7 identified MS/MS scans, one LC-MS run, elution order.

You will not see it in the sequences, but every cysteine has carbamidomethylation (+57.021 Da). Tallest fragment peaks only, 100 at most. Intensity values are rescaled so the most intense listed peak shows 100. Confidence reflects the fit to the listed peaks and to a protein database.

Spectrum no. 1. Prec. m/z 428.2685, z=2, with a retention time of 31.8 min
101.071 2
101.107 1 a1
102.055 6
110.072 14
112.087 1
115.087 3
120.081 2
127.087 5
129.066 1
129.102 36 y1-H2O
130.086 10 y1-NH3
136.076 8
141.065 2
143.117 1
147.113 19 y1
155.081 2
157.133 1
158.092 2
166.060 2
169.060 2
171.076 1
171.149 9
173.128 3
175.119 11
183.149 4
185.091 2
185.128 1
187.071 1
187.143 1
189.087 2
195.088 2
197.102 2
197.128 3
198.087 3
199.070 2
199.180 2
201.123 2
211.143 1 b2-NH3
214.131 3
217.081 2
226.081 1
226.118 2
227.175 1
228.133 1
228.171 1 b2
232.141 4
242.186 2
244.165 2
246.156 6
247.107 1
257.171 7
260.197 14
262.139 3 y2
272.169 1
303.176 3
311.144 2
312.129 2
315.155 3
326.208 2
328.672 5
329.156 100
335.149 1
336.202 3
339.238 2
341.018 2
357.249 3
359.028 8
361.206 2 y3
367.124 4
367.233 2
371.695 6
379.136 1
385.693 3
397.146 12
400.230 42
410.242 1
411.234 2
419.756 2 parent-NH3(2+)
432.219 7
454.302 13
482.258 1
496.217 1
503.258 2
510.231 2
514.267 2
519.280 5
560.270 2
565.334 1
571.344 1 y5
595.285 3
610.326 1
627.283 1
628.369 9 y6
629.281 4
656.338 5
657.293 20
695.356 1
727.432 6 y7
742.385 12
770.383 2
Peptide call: KVGPLVDK - 85%
Modified residues: none; Error: -0.1 ppm; Intensity explained: 17%; Species: Mus musculus; Precursor neutral mass: 854.522 Da

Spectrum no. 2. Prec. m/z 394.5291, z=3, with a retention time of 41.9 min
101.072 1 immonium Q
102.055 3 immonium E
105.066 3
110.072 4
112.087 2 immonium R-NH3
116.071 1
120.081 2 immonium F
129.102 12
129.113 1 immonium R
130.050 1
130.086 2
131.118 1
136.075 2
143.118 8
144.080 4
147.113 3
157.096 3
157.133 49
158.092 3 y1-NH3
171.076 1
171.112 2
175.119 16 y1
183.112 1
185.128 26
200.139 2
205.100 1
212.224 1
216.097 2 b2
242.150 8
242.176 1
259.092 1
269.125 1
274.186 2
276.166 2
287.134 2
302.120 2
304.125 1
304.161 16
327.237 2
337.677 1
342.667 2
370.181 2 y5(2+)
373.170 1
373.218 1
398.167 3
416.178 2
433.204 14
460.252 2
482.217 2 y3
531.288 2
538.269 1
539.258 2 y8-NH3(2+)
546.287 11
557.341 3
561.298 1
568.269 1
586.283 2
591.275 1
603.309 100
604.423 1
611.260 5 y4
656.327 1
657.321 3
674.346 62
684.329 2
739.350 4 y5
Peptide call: SQNLKECFR - 90%
Modified residues: only the fixed ones; Error: -0.4 ppm; Intensity explained: 10%; Species: Mus musculus; Precursor neutral mass: 1180.565 Da

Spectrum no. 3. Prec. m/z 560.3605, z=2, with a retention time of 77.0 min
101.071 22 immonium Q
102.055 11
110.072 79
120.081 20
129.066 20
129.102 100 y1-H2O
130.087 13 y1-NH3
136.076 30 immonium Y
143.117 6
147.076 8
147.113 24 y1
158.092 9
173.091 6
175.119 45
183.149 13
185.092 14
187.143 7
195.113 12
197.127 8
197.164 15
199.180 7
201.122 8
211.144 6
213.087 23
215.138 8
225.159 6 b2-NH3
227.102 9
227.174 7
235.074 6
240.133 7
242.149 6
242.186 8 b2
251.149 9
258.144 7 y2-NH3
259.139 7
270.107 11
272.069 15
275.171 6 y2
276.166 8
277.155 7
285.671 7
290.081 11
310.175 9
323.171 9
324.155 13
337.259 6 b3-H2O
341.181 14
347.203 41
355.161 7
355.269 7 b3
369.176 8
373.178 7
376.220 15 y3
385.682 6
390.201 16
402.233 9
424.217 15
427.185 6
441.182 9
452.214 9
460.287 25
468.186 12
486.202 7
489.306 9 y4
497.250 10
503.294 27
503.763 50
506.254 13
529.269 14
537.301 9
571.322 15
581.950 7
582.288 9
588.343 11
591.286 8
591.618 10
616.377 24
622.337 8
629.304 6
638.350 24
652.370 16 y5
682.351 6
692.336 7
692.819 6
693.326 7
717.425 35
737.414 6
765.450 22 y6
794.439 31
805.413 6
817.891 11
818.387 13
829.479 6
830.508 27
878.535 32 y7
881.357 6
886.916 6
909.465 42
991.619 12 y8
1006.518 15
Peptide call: KLILYLTQK - 90%
Modified residues: none; Error: +0.1 ppm; Intensity explained: 23%; Species: Mus musculus; Precursor neutral mass: 1118.706 Da
Probably mixed in: LPDGVTINYK, charge 2, m/z 560.31; its peaks: b2 211.144, y2 310.175, y3 424.217, y4 537.301, y5 638.350, y6 737.414, y7 794.439, y8 909.465, y9 1006.518

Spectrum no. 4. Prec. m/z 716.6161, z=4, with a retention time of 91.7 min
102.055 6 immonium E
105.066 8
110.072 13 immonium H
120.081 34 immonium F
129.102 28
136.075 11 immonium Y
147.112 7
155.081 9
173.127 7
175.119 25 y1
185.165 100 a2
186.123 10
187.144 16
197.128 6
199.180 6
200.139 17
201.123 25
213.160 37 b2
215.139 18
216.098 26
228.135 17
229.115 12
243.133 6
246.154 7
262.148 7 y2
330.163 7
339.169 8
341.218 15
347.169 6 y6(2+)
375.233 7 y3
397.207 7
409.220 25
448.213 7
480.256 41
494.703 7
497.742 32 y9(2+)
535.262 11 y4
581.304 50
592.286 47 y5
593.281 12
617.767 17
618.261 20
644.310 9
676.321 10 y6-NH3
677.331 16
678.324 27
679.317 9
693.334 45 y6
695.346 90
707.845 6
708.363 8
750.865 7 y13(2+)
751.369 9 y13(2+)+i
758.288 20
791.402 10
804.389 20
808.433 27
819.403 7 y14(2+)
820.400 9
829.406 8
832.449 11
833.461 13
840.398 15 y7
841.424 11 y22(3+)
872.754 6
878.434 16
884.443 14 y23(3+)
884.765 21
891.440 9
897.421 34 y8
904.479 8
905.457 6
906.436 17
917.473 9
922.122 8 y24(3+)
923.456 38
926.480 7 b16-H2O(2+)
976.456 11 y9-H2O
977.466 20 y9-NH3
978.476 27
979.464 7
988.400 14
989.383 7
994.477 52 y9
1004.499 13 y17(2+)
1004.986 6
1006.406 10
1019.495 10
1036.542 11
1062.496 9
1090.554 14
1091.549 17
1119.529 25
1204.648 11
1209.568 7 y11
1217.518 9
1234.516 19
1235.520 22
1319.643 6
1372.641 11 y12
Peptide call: VIETGKIDQEIHKYNTPGFTGCLSR - 99%
Modified residues: only the fixed ones; Error: +0.7 ppm; Intensity explained: 36%; Species: Mus musculus; Precursor neutral mass: 2862.435 Da

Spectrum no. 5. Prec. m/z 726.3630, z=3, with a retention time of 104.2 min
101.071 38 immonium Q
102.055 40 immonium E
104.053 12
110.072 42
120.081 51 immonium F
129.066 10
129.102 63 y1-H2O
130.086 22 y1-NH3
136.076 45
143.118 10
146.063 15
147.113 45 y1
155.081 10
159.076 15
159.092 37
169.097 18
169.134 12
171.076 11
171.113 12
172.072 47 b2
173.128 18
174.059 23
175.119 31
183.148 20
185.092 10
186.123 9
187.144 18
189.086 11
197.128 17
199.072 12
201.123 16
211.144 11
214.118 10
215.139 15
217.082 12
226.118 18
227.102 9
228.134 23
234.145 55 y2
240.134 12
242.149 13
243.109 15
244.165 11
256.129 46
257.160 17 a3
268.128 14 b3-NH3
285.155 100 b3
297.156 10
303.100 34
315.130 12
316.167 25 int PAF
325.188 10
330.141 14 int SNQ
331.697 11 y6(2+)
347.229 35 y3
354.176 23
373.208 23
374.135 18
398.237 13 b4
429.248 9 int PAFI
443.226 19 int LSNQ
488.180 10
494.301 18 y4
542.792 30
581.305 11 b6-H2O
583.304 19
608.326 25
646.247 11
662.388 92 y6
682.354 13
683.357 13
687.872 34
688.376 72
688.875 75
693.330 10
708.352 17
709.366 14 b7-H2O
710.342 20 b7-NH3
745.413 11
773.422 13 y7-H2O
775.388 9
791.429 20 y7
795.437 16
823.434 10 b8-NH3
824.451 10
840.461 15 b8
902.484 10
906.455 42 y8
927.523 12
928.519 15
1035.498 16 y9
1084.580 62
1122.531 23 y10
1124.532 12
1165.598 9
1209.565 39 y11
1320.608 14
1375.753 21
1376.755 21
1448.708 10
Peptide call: NGLLSNQLQSSEDEPAFISK - 99%
Modified residues: none; Error: +1.1 ppm; Intensity explained: 42%; Species: Mus musculus; Precursor neutral mass: 2176.067 Da

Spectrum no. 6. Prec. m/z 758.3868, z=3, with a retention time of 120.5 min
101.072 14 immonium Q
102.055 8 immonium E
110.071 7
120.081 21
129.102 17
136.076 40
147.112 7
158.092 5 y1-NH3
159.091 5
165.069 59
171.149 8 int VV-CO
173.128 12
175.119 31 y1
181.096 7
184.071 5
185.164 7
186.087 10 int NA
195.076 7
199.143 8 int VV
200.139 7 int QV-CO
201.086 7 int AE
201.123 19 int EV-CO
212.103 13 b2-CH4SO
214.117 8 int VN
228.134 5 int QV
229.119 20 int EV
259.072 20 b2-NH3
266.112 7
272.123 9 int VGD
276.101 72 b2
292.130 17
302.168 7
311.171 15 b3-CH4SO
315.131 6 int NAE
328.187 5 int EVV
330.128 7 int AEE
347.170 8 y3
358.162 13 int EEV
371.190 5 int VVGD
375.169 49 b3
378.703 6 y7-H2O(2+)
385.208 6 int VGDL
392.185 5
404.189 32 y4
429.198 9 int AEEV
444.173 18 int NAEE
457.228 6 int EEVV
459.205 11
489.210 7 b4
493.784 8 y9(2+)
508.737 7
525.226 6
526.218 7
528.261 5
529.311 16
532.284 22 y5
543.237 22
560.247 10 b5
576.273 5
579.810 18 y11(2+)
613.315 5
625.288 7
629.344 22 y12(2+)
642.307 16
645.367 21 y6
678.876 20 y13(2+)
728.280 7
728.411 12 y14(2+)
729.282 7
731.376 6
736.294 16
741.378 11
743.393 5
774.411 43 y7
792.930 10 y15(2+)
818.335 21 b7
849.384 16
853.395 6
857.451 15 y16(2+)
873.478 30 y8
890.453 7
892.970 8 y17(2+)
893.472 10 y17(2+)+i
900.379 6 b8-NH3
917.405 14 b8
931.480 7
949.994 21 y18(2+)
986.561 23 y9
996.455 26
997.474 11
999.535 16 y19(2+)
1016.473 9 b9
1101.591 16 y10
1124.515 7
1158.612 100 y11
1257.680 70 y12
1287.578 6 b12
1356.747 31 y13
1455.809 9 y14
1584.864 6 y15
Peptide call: M(ox)QVNAEEVVVGDLVEIKGGDR - 99%
Modified residues: oxidation on M1; Error: +0.7 ppm; Intensity explained: 69%; Species: Mus musculus; Precursor neutral mass: 2272.139 Da

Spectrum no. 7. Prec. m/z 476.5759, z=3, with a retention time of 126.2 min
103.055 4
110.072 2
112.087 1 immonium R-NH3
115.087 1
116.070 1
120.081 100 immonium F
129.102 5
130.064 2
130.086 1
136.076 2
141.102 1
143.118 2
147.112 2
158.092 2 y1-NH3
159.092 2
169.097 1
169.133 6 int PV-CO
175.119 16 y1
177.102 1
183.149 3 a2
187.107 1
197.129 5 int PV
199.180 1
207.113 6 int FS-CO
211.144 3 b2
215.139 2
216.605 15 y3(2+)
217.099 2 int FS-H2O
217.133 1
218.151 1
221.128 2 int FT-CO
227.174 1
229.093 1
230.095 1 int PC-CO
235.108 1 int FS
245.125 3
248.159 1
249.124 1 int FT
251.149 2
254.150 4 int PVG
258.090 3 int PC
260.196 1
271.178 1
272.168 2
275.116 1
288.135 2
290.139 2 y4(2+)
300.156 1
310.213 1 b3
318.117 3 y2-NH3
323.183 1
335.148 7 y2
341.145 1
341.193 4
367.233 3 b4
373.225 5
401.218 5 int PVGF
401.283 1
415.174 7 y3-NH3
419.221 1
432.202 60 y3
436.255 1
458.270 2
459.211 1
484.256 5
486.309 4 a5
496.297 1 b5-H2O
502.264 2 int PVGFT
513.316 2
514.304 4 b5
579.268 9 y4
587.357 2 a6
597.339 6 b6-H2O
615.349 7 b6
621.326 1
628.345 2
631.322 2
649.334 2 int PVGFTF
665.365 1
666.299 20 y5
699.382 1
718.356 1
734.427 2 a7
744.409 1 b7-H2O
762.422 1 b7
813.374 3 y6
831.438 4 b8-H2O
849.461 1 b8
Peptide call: LPVGFTFSFPCR - 99%
Modified residues: only the fixed ones; Error: -0.6 ppm; Intensity explained: 79%; Species: Mus musculus; Precursor neutral mass: 1426.706 Da

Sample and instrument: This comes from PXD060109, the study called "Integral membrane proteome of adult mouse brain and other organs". The biological source of the sample is Mus musculus. Membrane preparations extracted with 100 mM Na2CO3 pH 11, pellets solubilized in ComplexioLyte91, short SDS-PAGE, in-gel tryptic digestion; nanoLC C18 reversed-phase, LTQ Orbitrap XL (also Q Exactive HF-X), label-free quantification. The peptides result from digestion with trypsin.